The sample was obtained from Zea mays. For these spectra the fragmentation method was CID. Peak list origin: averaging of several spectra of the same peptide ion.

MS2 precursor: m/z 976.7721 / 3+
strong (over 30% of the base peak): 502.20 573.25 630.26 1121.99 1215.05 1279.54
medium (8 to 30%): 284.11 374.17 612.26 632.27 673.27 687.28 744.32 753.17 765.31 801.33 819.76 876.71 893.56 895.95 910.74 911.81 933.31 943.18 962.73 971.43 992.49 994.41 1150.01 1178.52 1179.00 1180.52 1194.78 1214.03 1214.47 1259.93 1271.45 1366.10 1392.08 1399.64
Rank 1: AETAEAGGGGGGAEEERPYEEYEVTIEK
ID confidence: fairly confident, 90%
Matched intensity: 42%
Fragment annotation: 573.25 b6; 502.20 b5; 630.26 b7; 687.28 b8; 1178.52 y22^2; 1150.01 y21^2; 744.32 b9; 992.49 y8-H2O; 765.31 b17^2; 1214.03 y23^2; 801.33 b10; 612.26 b7-H2O; 284.11 b3-H2O; 1399.64 y11